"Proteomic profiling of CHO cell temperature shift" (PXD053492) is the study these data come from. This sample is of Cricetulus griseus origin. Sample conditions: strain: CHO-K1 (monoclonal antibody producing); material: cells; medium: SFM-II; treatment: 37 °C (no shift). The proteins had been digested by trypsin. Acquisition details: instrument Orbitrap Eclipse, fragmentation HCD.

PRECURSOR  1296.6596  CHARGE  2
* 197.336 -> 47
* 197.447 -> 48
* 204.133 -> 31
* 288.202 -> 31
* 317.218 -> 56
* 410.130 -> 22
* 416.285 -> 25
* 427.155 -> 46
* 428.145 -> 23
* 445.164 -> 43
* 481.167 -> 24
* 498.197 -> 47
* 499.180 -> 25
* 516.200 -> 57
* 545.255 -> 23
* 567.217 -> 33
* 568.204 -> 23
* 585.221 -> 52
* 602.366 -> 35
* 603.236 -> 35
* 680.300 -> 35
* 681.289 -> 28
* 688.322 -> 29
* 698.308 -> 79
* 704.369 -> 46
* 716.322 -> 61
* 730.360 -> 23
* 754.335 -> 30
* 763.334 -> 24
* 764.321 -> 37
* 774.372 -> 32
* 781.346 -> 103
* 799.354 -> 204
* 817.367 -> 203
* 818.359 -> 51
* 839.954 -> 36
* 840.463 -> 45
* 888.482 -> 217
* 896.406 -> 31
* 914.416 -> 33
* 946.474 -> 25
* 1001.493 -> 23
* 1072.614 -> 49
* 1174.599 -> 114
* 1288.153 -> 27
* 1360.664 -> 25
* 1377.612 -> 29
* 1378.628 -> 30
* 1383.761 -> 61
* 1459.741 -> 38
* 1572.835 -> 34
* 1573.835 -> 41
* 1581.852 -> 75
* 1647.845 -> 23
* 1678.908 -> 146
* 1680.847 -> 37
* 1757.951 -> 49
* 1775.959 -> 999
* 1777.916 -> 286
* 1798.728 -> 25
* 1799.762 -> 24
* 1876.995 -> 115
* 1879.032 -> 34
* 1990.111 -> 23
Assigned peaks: 204.133: y2 +GK, 317.218: y3 +L, 416.285: y4 +V, 602.366: y5 +W, 1072.614: y9, 1383.761: y12 +PVD, 1581.852: y14 +PT, 1678.908: y15 +P, 839.954: y15 2+, 1775.959: y16 +P, 888.482: y16 2+, 1876.995: y17 +T, 1990.111: y18 +L, 445.164: b5, 516.200: b6 +A, 603.236: b7 +S, 716.322: b8 +L, 817.367: b9 +T, 914.416: b10 +P, 1757.951: y16-H2O, 427.155: b5-H2O, 428.145: b5-NH3, 498.197: b6-H2O, 499.180: b6-NH3, 585.221: b7-H2O, 698.308: b8-H2O, 799.354: b9-H2O, 896.406: b10-H2O, 688.322: a8, 1288.153: parent-NH3 2+, 840.463: y15 2+ 13C
Candidates, best first: {"SGQGDASLTPPPTPVDLELDWVLGK": "high"}
Molecular formula: C116H182N28O39
Mass error: -2.8 ppm
Explained intensity: 67%
Cleavages seen: 13 of 24
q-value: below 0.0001
Residues the ladder does not order: S1-D5, P12-T13, P14-D16, L17-D20, G24-K25